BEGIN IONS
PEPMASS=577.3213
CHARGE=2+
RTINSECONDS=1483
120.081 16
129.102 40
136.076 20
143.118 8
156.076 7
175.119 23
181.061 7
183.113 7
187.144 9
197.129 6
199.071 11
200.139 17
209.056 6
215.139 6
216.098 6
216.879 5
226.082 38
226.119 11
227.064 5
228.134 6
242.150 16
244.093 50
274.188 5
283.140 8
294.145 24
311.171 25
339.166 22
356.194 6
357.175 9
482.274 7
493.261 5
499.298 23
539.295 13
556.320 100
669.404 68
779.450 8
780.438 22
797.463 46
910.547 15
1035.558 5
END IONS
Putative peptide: ENIQLGPQVR
Certainty: secure, 99%
Formula: C49H84N16O16 | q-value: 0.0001 | Protein: 40S ribosomal protein S14 (AA0117_g689, A0A177DVT1) | Protein positions: 13-22
Annotated peaks: y5 at 556.320, y6 at 669.404, b2 at 244.093, y7 at 797.463, b2-H2O at 226.082, y4 at 499.298, y1 at 175.119, y7-NH3 at 780.438, b3-H2O at 339.166, internal-NI-CO at 200.139, internal-IQ at 242.150, y8 at 910.547, y5-NH3 at 539.295, internal-PQ at 226.119, b3 at 357.175, internal-GPQ at 283.140, y4-NH3 at 482.274, internal-NI at 228.134, internal-NIQ at 356.194, a2 at 216.098, b2-NH3 at 227.064, y2 at 274.188

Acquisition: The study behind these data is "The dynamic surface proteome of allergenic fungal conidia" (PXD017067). The study profiles surface-exposed and secreted proteins of allergenic fungal conidia by trypsin shaving, comparing the Aspergillus fumigatus surface proteome across growth temperatures and germination stages, and extends the comparison to Alternaria alternata, Penicillium rubens and Cladosporium herbarum. The sample: organism: Alternaria alternata; material: resting conidia. The enzyme used for digestion was trypsin. Data acquired on Q Exactive.